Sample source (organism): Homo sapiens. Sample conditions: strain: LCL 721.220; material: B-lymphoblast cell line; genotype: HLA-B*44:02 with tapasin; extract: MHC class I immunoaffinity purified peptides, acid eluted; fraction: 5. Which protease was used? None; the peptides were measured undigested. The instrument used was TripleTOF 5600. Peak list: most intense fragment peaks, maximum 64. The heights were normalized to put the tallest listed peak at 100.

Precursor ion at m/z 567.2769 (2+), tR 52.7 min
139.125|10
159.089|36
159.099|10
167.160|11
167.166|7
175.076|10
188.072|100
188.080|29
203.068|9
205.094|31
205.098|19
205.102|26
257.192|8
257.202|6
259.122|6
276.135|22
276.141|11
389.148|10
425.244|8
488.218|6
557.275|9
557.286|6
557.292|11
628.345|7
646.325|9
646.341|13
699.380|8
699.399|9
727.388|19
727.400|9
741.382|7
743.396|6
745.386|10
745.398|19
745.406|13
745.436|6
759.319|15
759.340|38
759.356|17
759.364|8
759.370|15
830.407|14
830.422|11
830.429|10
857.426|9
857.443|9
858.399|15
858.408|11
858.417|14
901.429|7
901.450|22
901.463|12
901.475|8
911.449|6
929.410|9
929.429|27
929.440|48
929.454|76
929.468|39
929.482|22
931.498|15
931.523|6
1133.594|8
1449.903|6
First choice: SDWVRDVAW 99%
Modified residues: none
Matched intensity: 31%
Bonds covered: 6 of 8
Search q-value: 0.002
Neutral mass: 1132.539 Da
Order not fixed by the main ion series: S1-D2, R5-D6
Interpreted peaks: b8 (929.454), b6 (759.340), immonium W (159.089), a8 (901.450), y2 (276.135), y6 (745.398), y1 (205.098), y6-H2O (727.388), a7 (830.422), b7 (858.408), b3 (389.148), y5 (646.325), b2 (203.068), DWVR internal (557.286), b8-H2O (911.449), b4 (488.218)